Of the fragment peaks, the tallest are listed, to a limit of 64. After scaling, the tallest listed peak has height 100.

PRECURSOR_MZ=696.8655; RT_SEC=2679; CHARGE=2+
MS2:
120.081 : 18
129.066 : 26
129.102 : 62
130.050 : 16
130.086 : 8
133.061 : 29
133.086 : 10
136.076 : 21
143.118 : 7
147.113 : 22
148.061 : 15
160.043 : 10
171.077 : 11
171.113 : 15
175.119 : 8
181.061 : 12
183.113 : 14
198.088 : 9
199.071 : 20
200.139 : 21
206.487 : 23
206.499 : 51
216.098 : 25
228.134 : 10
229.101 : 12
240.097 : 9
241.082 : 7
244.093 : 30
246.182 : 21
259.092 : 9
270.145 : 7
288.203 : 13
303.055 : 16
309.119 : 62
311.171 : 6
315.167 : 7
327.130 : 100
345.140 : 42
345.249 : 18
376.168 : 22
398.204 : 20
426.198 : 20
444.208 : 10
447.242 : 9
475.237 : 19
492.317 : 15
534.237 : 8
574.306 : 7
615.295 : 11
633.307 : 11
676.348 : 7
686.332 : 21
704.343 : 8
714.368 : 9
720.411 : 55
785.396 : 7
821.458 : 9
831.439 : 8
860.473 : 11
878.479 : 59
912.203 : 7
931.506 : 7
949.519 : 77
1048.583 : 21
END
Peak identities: 120.081 -> imm. F, 129.066 -> int(AG), 129.102 -> y1-18, 130.086 -> y1-17, 143.118 -> int(VA-28), 147.113 -> y1, 171.113 -> int(VA), 198.088 -> int(SQ-18), 199.071 -> b2-18, 200.139 -> int(QV-28), 216.098 -> int(SQ), 228.134 -> int(QV), 229.101 -> int(PM), 246.182 -> y2, 315.167 -> int(SQV), 327.130 -> b3-18, 345.140 -> b3, 345.249 -> y3, 376.168 -> int(PMF), 426.198 -> b4-18, 444.208 -> b4, 475.237 -> int(PMFV), 492.317 -> y4, 574.306 -> int(PMFVV), 720.411 -> y6, 821.458 -> y7, 860.473 -> y8-18, 878.479 -> y8, 931.506 -> y9-18, 949.519 -> y9, 1048.583 -> y10
Best candidate: ESQVAGTPMFVVK (secure, 99%)
Mods: none
Chemical formula: C62H101N15O19S
Monoisotopic mass: 1391.7119 Da
Precursor mass error: +3.3 ppm
Bond coverage: 9 of 12
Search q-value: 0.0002
Protein: Elongation factor 2 (EEF2, P13639)
Position in protein: 773-785
Residues whose order the peaks leave open: E1-Q3, P8-M9

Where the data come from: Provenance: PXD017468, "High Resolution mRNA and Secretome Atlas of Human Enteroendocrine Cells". Organism(s): Homo sapiens. Human gut organoids were induced to form enteroendocrine cells by transient NEUROG3 expression to map the hormones and peptides these cells secrete. Conditioned media from forskolin-stimulated organoids were split by a 10 kDa filter, and the endogenous peptide filtrate was analysed by LC-MS. Ileal enteroendocrine organoid secretomes are compared with control organoids in triplicate. Sample details: material: organoid conditioned medium; treatment: forskolin; dose: 10 µM; time: 24 h secretion after 5 days differentiation; extract: 10 kDa filtrate, endogenous peptides. The sample was digested using trypsin. Peptides were fragmented with HCD and the spectra were recorded on Q Exactive HF.